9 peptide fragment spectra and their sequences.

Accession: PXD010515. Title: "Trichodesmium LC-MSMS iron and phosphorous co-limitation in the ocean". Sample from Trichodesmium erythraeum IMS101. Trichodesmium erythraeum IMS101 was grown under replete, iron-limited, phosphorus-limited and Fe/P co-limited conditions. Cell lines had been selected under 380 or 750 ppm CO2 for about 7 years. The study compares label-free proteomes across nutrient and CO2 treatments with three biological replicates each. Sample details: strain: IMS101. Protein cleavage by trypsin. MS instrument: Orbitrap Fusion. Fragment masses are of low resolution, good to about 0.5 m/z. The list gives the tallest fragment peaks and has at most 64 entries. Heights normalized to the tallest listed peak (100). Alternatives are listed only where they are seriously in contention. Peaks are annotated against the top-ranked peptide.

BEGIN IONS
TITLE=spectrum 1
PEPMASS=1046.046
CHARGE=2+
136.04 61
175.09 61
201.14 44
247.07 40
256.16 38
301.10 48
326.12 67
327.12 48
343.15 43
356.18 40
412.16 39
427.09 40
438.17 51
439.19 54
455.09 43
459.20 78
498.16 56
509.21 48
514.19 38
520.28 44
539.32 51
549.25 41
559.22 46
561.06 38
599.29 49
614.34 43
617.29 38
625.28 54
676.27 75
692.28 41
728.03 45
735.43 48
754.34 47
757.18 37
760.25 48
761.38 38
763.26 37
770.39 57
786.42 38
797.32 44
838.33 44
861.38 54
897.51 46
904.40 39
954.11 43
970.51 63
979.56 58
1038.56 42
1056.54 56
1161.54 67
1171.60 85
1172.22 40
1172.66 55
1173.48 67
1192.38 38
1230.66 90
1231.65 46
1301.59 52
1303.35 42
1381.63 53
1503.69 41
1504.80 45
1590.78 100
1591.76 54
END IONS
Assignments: y1 (175.09), y6 (770.39), y8 (970.51), y10 (1230.66), y13 (1503.69), y14 (1590.78), b2 (201.14), b8 (861.38), imm Y (136.04), y10 isotope (1231.65), y13 isotope (1504.80), y14 isotope (1591.76)
Candidate: SIYHSSADFLAELQLIQR (prob. 0.99)
Intensity explained: 22%; Species: Trichodesmium erythraeum

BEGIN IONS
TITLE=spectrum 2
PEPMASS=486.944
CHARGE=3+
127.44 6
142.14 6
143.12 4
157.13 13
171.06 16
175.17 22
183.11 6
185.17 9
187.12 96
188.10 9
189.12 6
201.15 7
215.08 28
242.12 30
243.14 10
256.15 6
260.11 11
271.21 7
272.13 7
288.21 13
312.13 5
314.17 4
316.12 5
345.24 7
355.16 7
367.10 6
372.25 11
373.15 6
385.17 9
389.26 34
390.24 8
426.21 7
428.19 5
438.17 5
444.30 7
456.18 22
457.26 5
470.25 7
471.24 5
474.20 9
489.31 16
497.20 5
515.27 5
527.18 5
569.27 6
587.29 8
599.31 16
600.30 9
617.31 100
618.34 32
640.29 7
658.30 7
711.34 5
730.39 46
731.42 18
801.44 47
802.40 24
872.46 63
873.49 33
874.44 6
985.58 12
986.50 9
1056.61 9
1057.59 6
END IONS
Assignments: y1 (175.17), y2 (288.21), y3 (389.26), y5 (617.31), y6 (730.39), y7 (801.44), y8 (872.46), y9 (985.58), y10 (1056.61), b2 (215.08), b3 (316.12), b5 (474.20), b6 (587.29), b7 (658.30), y1-H2O (157.13), y2-NH3 (271.21), y3-NH3 (372.25), y4-H2O (470.25), y5-H2O (599.31), b4-H2O (385.17), b5-H2O (456.18), b6-H2O (569.27), b7-H2O (640.29), b8-H2O (711.34), a2 (187.12), y3 isotope (390.24), b5-H2O isotope (457.26), y5 isotope (618.34), y6 isotope (731.42), y7 isotope (802.40), y8 isotope (873.49), y9 isotope (986.50), y10 isotope (1057.59)
Candidate: DVTSAIAALEVTLR (prob. 0.99)
Intensity explained: 75%; Species: Trichodesmium erythraeum

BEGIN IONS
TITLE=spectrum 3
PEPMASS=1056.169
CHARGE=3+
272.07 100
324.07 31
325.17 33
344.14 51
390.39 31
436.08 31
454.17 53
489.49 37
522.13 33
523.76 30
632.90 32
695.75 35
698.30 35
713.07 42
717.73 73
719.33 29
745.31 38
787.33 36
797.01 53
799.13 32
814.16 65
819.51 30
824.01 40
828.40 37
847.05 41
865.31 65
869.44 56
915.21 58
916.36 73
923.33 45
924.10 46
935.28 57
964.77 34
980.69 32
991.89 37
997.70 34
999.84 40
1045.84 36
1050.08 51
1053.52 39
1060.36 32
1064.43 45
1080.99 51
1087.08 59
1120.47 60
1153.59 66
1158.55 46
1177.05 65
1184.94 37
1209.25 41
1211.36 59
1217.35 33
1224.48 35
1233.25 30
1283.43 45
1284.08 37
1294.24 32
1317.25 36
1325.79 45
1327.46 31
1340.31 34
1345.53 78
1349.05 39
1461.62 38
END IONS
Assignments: y3 (390.39), y6 (745.31), y8 (916.36), y9 (1053.52), y11 (1345.53), y14^2 (824.01), y18^2 (999.84), y19^2 (1064.43), y20^2 (1120.47), y21^2 (1184.94), y22^3 (828.40), y24^2 (1349.05)
Candidate: QAAAELTNQLQSAGHSVDEYHGNLNQSQR (prob. 0.90)
Intensity explained: 20%; Species: Trichodesmium erythraeum

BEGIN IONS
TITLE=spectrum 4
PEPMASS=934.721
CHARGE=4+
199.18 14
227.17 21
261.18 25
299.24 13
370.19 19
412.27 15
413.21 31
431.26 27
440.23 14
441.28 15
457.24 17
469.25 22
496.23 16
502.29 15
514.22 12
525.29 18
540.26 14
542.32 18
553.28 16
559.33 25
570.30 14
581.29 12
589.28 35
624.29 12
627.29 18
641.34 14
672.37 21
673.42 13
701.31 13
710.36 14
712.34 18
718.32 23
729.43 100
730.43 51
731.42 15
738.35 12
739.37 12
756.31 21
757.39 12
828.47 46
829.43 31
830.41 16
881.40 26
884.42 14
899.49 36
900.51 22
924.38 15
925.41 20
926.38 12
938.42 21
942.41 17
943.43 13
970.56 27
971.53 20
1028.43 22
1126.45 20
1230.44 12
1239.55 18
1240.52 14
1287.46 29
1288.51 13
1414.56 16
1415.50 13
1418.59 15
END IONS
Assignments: y2 (261.18), y4 (431.26), y5 (559.33), y6 (672.37), y7 (729.43), y8 (828.47), y9 (899.49), y10 (970.56), b5 (457.24), b6 (570.30), b7 (641.34), b8 (756.31), b10 (942.41), b13 (1239.55), y4-H2O (413.21), y7-NH3 (712.34), b5-NH3 (440.23), b6-NH3 (553.28), b7-NH3 (624.29), b8-H2O (738.35), b8-NH3 (739.37), b10-NH3 (925.41), b10-H2O or b19-H2O^2 (924.38), y7 isotope (730.43), b8 isotope (757.39), y8 isotope (829.43), y9 isotope (900.51), b10-NH3 isotope (926.38), b10 isotope (943.43), y10 isotope (971.53), b13 isotope (1240.52)
Candidate: GATNLLADDAPSLPEGETLEQQTADDLAAVGIQAVNK (prob. 0.90)
Intensity explained: 56%; Species: Trichodesmium erythraeum

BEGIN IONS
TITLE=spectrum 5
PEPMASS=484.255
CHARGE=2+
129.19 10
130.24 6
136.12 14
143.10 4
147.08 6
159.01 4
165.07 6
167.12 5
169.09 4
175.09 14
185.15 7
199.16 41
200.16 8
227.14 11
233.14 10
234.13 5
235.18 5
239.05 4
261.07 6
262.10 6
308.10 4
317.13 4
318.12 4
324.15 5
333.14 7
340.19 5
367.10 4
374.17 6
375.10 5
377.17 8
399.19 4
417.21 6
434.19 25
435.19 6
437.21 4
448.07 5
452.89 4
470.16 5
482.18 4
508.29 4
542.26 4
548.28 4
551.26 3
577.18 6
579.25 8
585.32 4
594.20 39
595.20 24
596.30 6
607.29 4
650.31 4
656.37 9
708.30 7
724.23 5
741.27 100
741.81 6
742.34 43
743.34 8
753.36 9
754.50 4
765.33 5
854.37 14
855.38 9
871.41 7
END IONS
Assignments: y1 (175.09), y3 (333.14), y4 (434.19), y5 (594.20), y6 (741.27), y7 (854.37), b2 (227.14), b3 (374.17), y4-NH3 (417.21), y5-NH3 (577.18), y6-NH3 (724.23), a2 (199.16), a5 (607.29), a7 (765.33), y4 isotope (435.19), y7 isotope (855.38)
Candidate: LLFC[Carbamidomethyl]TGTR (prob. 0.99)
Intensity explained: 48%; Species: Trichodesmium erythraeum

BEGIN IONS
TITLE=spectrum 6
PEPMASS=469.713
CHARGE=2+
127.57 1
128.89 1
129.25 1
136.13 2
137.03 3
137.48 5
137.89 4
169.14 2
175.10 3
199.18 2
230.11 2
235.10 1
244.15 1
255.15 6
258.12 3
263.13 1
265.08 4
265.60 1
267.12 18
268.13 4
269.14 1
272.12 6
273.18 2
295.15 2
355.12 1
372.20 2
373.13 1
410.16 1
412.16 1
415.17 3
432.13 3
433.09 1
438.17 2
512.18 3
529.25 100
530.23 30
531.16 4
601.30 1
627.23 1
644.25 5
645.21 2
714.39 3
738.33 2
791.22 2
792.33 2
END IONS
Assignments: y1 (175.10), y2 (272.12), y3 (432.13), y4 (529.25), y4^2 (265.08), y5 (644.25), b2 (295.15), y2-NH3 (255.15), y3-NH3 (415.17), y4-NH3 (512.18), a2 (267.12), y3 isotope (433.09), y4 isotope (530.23), y5 isotope (645.21)
Candidate: FFDPC[Carbamidomethyl]PR (prob. 0.99)
Intensity explained: 75%; Species: Trichodesmium erythraeum

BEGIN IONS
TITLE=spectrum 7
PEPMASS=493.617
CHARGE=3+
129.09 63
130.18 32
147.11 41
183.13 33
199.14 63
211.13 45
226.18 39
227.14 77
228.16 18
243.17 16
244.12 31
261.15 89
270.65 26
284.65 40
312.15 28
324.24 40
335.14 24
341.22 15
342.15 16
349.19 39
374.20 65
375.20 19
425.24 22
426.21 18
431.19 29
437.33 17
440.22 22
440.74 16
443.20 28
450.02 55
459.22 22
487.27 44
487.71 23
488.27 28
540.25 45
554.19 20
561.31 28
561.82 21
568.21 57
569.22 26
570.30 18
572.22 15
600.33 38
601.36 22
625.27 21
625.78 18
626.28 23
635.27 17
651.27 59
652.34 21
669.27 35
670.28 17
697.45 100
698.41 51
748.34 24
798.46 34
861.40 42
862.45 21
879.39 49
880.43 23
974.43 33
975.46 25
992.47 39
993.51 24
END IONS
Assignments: y1 (147.11), y2 (261.15), y3 (374.20), y4 (487.27), y5 (600.33), y6 (697.45), y6^2 (349.19), y7 (798.46), y11^2 (635.27), b2 (211.13), b6^2 (341.22), b8 (879.39), b8^2 (440.22), y1-H2O (129.09), y2-H2O (243.17), y10-H2O^2 (561.31), y11-H2O^2 (625.78), b8-H2O^2 (431.19), a2 (183.13), a3 (312.15), a4 or y8-H2O^2 (459.22), b9 or y9 (992.47), y3 isotope (375.20), y6 isotope (698.41), b8 isotope (880.43)
Candidate: IPEFGHTPLILNK (prob. 0.99)
Intensity explained: 45%; Species: Trichodesmium erythraeum

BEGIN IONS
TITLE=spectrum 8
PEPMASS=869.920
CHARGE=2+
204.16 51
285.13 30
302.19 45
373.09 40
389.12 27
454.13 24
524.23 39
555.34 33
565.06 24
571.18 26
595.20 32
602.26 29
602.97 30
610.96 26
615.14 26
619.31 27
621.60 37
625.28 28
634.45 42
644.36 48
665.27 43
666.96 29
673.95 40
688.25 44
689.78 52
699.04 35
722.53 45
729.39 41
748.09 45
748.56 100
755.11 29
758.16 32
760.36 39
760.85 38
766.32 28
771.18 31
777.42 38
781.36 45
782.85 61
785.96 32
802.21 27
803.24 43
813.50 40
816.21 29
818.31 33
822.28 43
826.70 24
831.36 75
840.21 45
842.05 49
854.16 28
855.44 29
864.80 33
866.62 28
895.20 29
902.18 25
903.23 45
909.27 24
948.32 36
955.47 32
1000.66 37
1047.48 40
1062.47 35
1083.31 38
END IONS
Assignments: y2 (204.16), y6 (644.36), y9 (1047.48), y9^2 (524.23), b3 (302.19)
Candidate: VSDLNYKDC[Carbamidomethyl]PTEIGK (prob. 0.90)
Intensity explained: 9%; Species: Trichodesmium erythraeum

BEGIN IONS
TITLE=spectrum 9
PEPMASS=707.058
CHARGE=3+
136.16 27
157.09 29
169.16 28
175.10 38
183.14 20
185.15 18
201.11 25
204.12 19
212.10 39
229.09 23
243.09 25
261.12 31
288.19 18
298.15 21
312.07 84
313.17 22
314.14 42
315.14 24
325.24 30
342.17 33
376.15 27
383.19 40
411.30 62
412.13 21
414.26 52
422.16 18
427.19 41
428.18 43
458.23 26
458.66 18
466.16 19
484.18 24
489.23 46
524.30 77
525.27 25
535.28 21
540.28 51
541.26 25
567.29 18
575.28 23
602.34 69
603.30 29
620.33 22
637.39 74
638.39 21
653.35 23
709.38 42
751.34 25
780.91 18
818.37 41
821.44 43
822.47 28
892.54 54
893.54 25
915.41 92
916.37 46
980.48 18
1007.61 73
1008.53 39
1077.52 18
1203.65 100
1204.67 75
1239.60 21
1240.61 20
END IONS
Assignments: y1 (175.10), y2 (312.07), y3 (411.30), y4 (524.30), y5 (637.39), y7 (821.44), y8 (892.54), y9 (1007.61), y11 (1203.65), b2 (229.09), b3 (342.17), b4 (489.23), b8^2 (458.66), y1-H2O (157.09), y5-NH3 (620.33), a2 (201.11), a3 (314.14), b5 or y11^2 (602.34), y3 isotope (412.13), y4 isotope (525.27), y5 isotope (638.39), y7 isotope (822.47), y8 isotope (893.54), y9 isotope (1008.53), y11 isotope (1204.67)
Candidate: LDIM[Oxidation]INAEPVDALAIIVHR (prob. 0.99)
Intensity explained: 50%; Species: Trichodesmium erythraeum